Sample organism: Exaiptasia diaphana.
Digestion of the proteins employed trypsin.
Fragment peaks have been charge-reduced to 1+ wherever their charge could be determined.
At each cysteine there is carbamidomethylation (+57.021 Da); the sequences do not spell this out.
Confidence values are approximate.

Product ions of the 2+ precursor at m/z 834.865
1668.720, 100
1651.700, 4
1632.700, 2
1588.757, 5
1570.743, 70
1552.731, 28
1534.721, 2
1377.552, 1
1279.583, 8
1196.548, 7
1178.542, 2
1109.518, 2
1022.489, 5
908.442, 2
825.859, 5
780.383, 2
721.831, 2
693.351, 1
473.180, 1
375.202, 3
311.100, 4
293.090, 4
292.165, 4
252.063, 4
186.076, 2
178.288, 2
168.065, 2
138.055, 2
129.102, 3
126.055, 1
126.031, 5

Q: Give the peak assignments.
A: y7 (693.351), y8 +S (780.383), y9 +Q (908.442), y11 +GG (1022.489), y12 +S (1109.518), y13 +S (1196.548), y14 +T(ph) (1377.552), b2 +KY (292.165), b3 +T(ph) (473.180), y13-H2O (1178.542), y14-H3PO4 (1279.583), y15-H3PO4 2+ (721.831), b3-H3PO4 (375.202), precursor-H2O 2+ (825.859), precursor (1668.720)

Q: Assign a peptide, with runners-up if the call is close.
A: KYT(ph)SSGGQSSGSSVTR
ID confidence: secure, 98%

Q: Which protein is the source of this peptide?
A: Uncharacterized protein (A0A913WWE5), residues 2749 to 2764.

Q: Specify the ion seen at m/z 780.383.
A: Identity of m/z 780.383: y8 - the last 8 residues (SSGSSVTR), charge 1+.

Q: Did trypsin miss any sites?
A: Uncut after K1; total 1.